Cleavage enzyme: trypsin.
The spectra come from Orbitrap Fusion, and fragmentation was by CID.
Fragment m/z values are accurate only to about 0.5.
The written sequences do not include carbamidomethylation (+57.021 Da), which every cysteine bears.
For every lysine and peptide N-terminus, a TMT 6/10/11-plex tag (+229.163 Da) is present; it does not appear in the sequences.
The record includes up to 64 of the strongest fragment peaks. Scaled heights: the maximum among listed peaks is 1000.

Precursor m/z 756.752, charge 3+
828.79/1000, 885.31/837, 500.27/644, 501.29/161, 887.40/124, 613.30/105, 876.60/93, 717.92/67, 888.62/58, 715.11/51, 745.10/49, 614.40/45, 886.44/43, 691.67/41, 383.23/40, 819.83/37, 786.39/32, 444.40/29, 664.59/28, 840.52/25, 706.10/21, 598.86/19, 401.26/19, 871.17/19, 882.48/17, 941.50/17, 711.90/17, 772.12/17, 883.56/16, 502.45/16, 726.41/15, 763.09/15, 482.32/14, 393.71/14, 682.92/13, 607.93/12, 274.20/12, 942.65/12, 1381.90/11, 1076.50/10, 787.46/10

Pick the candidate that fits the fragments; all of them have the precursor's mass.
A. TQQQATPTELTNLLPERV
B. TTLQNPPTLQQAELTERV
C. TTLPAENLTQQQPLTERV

(A)
b and y ion matches: 12 for A, 3 for B and 2 for C.

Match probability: 0.99
Fragment ions: 444.40 is b6^2+; 500.27 is y4; 501.29 is y4 isotope; 613.30 is y5; 614.40 is y5 isotope; 664.59 is b10^2+; 691.67 is y12^2+; 706.10 is b11-H2O^2+; 715.11 is b11^2+; 726.41 is y6; 786.39 is b5; 787.46 is b5 isotope; 828.79 is b13^2+; 840.52 is y7; 885.31 is b14^2+; 887.40 is b6; 941.50 is y8; 942.65 is y8 isotope